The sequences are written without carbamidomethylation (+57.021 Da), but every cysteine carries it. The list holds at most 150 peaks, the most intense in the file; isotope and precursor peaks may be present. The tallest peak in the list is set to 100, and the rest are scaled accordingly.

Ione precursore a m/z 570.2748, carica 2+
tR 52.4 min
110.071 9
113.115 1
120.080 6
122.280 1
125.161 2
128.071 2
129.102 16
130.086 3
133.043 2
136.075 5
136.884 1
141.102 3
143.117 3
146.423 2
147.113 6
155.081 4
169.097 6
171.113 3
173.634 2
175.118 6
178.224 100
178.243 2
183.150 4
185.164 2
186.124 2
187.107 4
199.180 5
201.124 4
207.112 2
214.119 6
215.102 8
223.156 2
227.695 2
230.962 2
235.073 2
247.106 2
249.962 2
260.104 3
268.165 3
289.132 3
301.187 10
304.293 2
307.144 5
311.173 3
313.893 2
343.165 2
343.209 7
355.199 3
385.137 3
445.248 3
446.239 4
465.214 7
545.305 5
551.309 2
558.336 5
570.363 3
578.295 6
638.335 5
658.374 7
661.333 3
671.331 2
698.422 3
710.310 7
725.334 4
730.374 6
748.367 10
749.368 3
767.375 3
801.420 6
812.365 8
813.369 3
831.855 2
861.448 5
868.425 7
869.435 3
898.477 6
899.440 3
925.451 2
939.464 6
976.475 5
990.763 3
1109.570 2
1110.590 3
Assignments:
m/z 147.113: y1+
m/z 307.144: y2+
m/z 465.214: y4+
m/z 578.295: y5+
m/z 725.334: y6+
m/z 812.365: y7+
m/z 925.451: y8+
m/z 215.102: b2+
m/z 129.102: y1-H2O+
m/z 130.086: y1-NH3+
m/z 289.132: y2-H2O+
m/z 661.333: y6-CH4SO+
m/z 748.367: y7-CH4SO+
m/z 861.448: y8-CH4SO+
m/z 976.475: y9-CH4SO+
m/z 187.107: a2+
m/z 133.043: C(cam) immonium
m/z 749.368: y7-CH4SO+ isotope
m/z 813.369: y7+ isotope
Putative peptide: VDLSM(+15.99)LGTCK
Confidence in the match: very likely, 90%
Other possibilities: none
Calculated monoisotopic mass: 1138.5362 Da; Mass error: -1.0 ppm; Bonds covered: 7 of 9; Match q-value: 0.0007; Observed mass: 1138.535 Da; Order not fixed by the main ion series: V1-D2, G7-T8

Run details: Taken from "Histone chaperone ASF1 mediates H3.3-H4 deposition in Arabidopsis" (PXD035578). The sample was prepared from Arabidopsis thaliana. Sample details: strain: Col-0; method: IP-MS, 140 min gradient, Orbitrap. Digestion was done with trypsin. The fragments were produced by HCD.